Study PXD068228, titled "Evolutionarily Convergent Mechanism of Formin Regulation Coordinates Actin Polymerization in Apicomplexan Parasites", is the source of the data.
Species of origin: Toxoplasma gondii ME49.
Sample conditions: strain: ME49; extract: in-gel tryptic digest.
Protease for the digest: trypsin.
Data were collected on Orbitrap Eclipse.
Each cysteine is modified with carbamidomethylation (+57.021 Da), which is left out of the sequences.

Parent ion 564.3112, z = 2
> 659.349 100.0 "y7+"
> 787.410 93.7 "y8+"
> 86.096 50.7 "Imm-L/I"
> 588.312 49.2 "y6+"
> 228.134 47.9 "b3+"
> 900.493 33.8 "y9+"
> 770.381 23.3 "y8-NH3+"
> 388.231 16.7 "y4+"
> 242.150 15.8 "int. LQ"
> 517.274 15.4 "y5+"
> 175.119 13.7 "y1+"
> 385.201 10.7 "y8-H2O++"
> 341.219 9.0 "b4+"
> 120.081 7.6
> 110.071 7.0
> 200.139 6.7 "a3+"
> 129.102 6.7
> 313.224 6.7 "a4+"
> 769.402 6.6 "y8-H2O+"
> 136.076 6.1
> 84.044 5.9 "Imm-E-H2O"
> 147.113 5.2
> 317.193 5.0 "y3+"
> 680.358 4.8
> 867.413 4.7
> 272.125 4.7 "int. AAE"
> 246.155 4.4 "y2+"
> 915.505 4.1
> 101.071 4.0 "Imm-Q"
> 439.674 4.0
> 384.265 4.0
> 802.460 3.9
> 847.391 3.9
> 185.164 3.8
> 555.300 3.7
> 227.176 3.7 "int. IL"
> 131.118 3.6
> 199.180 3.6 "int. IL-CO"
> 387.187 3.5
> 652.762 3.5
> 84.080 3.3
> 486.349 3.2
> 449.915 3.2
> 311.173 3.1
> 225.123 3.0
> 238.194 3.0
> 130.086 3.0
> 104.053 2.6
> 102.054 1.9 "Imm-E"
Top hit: GGILQAAEAAAR
Match confidence: 99%
Next best: -
Molecular formula: C47H82N16O16
Monoisotopic mass: 1126.6095 Da
Share of listed intensity explained: 84%
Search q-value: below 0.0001
Taxon: Toxoplasma gondii
Neutral mass: 1126.608 Da